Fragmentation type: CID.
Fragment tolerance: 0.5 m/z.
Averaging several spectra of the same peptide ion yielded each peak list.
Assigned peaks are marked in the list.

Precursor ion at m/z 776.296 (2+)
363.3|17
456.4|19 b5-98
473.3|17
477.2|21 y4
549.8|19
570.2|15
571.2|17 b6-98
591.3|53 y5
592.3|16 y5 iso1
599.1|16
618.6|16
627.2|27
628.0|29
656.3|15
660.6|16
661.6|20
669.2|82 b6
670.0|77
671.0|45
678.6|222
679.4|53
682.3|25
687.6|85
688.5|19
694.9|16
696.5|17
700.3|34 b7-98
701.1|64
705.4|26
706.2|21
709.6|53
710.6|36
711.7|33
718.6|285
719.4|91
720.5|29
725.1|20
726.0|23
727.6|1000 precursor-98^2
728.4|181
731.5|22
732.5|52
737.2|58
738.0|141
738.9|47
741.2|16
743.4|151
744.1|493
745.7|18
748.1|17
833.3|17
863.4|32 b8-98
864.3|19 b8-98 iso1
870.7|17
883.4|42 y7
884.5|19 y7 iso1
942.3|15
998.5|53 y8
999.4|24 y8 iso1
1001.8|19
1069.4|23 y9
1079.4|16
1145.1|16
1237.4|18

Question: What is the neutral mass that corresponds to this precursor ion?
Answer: Using (m/z − 1.00728) × 2, the mass is 1550.577 Da.

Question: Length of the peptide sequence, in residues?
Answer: The peptide is 13 residues long.

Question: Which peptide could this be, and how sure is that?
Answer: ISDS[Phospho]ADEYNNSEK
Estimated probability: 0.90
Competing matches: IS[Phospho]DSADEYNNSEK (0.10)

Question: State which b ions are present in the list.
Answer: b6.